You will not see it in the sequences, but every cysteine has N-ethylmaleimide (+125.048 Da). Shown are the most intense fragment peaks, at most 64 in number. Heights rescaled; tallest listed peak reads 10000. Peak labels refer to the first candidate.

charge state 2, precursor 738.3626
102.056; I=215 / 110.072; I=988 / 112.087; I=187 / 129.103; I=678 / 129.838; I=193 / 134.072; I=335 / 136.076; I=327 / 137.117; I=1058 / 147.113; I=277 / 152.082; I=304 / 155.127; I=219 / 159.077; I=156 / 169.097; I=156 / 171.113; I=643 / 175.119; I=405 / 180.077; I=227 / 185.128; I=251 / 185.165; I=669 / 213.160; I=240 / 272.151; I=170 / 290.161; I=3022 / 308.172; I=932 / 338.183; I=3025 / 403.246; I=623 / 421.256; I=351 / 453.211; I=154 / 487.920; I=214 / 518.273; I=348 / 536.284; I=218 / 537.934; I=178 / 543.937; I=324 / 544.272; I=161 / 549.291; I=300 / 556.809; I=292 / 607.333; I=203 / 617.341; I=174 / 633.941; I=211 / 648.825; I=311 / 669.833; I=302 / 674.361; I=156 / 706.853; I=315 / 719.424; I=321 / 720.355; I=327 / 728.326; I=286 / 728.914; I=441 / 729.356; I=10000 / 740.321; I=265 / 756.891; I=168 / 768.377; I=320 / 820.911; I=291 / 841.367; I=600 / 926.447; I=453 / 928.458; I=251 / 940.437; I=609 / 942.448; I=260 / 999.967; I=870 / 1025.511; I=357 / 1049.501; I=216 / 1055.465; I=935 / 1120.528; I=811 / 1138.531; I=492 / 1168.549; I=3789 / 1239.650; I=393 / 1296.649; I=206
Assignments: y1 175.12, y2 338.18, y3 453.21, y6 740.32, y7 841.37, y8 940.44, y9 1055.47, y10 1168.55, y11 1296.65, y11++ 648.83, b1 180.08, b2 308.17, b3 421.26, b4 536.28, b10 1138.53, b2-H2O 290.16, b3-H2O 403.25, b4-H2O 518.27, b5-H2O 617.34, b10-H2O 1120.53, a1 152.08, precursor-H2O++ 729.36, int. SA 159.08, imm(E) 102.06, imm(H) 110.07, imm(R-NH3) 112.09, imm(Y) 136.08
Sequences that fit:
- [Acetyl]-HKLDVTSAEDYR (85%)
Modifications: acetylation on the N-terminus
Theoretical neutral mass: 1474.7052 Da
Precursor mass error: +3.7 ppm
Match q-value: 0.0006

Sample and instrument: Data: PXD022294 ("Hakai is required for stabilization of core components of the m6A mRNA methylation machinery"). The specimen is from Drosophila melanogaster. Sample conditions: strain: S2R+; material: cells; silac mix: Hakai knockdown (heavy) vs lacZ control knockdown (light), forward. Proteolytic enzyme: trypsin. Run on Q Exactive Plus, fragmented with HCD.